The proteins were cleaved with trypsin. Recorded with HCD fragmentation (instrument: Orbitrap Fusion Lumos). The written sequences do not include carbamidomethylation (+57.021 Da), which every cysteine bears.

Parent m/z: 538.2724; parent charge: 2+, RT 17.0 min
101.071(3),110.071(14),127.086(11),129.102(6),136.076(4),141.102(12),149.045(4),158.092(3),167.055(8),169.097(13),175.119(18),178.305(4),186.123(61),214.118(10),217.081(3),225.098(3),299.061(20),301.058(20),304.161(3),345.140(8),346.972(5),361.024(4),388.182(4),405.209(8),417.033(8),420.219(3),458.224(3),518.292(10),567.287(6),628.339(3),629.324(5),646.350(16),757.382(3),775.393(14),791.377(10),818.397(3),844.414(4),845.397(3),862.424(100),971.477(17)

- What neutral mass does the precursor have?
  Result 1074.530 Da; calc: (m/z − 1.00728) × 2.

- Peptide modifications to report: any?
  None to report.

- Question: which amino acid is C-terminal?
  R, that is, arginine.

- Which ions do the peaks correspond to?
  101.071 [immonium Q], 158.092 [y1-NH3+], 175.119 [y1+], 186.123 [a2+], 214.118 [b2+], 217.081 [int(SE)], 304.161 [y2+], 345.140 [int(SEQ)], 388.182 [y3-NH3+], 405.209 [y3+], 458.224 [int(SEQL)], 518.292 [y4+], 628.339 [y5-H2O+], 629.324 [y5-NH3+], 646.350 [y5+], 757.382 [y6-H2O+], 775.393 [y6+], 844.414 [y7-H2O+], 845.397 [y7-NH3+], 862.424 [y7+]

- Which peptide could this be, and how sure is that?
  NVSEQLTER
Estimated confidence: 0.99
Also possible: none in contention

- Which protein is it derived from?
  Prohibitin (O3P69_003783, A0AAW0UET0), residues 152 to 160 (other genes whose proteins hold it: 2).

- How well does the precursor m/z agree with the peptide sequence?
  Calc. m/z 538.2726, error -0.3 ppm.

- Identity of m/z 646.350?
  m/z 646.350 is identified as y5+, representing the last 5 residues (QLTER), charge 1+.